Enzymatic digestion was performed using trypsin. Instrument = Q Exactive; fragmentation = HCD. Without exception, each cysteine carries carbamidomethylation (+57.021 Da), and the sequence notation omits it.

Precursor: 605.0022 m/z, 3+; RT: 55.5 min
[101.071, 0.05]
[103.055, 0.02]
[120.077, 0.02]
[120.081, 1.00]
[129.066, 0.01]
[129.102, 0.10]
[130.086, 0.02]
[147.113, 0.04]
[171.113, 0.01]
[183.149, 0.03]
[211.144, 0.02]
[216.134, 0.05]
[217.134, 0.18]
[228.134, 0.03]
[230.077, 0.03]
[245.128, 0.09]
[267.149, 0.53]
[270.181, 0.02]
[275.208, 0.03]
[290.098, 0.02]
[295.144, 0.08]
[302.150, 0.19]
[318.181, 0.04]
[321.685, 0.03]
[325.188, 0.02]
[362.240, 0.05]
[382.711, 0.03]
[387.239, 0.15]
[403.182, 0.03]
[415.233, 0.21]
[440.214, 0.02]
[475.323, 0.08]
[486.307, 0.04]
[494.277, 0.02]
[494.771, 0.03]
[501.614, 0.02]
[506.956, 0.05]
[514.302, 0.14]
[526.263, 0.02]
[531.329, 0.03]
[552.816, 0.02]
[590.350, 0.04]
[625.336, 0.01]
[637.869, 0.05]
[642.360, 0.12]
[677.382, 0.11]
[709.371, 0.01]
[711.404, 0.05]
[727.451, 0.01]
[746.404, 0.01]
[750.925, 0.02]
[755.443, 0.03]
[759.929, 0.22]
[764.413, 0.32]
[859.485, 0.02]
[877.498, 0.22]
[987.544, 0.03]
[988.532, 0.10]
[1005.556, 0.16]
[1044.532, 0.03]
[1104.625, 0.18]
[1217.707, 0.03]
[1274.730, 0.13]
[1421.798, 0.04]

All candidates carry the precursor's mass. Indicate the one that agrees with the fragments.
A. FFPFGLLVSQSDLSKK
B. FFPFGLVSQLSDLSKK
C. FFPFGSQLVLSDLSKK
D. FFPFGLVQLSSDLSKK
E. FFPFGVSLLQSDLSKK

Option D. Matches (b and y ions) = 16 for A, 17 for B, 13 for C, 20 for D and 13 for E.

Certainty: 0.99
Fragment ions: 101.07 immonium Q; 120.08 immonium F; 129.10 y1-H2O; 130.09 y1-NH3; 147.11 y1; 171.11 internal GL; 216.13 internal SK; 217.13 internal FP-CO; 228.13 internal VQ; 245.13 internal FP; 267.15 a2; 270.18 internal GLV; 275.21 y2; 290.10 internal SSD; 295.14 b2; 302.15 internal PFG; 318.18 internal FGL; 362.24 y3; 382.71 y7++; 403.18 internal LSSD; 415.23 internal PFGL; 475.32 y4; 494.28 y9-H2O++; 494.77 y9-NH3++; 506.96 y14+++; 514.30 internal PFGLV; 552.82 y10++; 590.35 y5; 637.87 y12++; 642.36 internal PFGLVQ; 677.38 y6; 709.37 b6; 711.40 y13++; 746.40 y7-H2O; 750.93 y14-H2O++; 759.93 y14++; 764.41 y7; 859.49 y8-H2O; 877.50 y8; 987.54 y9-H2O; 988.53 y9-NH3; 1005.56 y9; 1104.63 y10; 1217.71 y11; 1274.73 y12; 1421.80 y13